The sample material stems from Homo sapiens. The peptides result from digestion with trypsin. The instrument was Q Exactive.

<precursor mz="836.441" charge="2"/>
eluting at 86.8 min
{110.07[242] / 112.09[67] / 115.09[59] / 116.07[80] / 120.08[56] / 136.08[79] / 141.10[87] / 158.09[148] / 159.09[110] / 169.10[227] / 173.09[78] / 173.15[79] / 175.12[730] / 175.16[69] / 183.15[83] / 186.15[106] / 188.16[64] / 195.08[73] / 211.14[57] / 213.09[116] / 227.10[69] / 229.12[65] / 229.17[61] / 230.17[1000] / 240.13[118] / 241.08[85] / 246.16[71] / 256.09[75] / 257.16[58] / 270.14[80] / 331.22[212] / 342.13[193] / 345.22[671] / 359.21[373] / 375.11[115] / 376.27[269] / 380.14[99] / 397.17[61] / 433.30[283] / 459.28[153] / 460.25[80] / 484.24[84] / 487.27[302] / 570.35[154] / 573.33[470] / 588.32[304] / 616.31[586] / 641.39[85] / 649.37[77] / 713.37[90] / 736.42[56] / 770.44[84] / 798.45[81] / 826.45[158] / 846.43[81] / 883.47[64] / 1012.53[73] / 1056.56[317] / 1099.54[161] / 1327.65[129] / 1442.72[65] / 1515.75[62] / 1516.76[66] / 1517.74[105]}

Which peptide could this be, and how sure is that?
(tmt)-EQEPIGTDLDAVR (prob. 99%)

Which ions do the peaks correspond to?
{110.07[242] ? / 112.09[67] immonium R-NH3 / 115.09[59] ? / 116.07[80] ? / 120.08[56] ? / 136.08[79] ? / 141.10[87] ? / 158.09[148] y1-NH3 / 159.09[110] ? / 169.10[227] ? / 173.09[78] ? / 173.15[79] ? / 175.12[730] y1 / 175.16[69] ? / 183.15[83] internal PI-CO / 186.15[106] ? / 188.16[64] ? / 195.08[73] ? / 211.14[57] internal PI / 213.09[116] ? / 227.10[69] internal EP / 229.12[65] internal DL / 229.17[61] ? / 230.17[1000] tag ion / 240.13[118] ? / 241.08[85] ? / 246.16[71] ? / 256.09[75] ? / 257.16[58] y2-NH3 / 270.14[80] ? / 331.22[212] a1 / 342.13[193] ? / 345.22[671] y3 / 359.21[373] b1 / 375.11[115] ? / 376.27[269] ? / 380.14[99] ? / 397.17[61] ? / 433.30[283] ? / 459.28[153] a2 / 460.25[80] y4 / 484.24[84] internal PIGTD / 487.27[302] b2 / 570.35[154] ? / 573.33[470] y5 / 588.32[304] a3 / 616.31[586] b3 / 641.39[85] ? / 649.37[77] ? / 713.37[90] b4 / 736.42[56] ? / 770.44[84] ? / 798.45[81] a5 / 826.45[158] b5 / 846.43[81] y8 / 883.47[64] b6 / 1012.53[73] ? / 1056.56[317] y10 / 1099.54[161] b8 / 1327.65[129] b10 / 1442.72[65] ? / 1515.75[62] ? / 1516.76[66] ? / 1517.74[105] ?}

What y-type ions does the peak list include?
y1, y3, y4, y5, y8 and y10.

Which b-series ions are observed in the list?
b1, b2, b3, b4, b5, b6, b8 and b10.

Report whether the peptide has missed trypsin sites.
None were missed.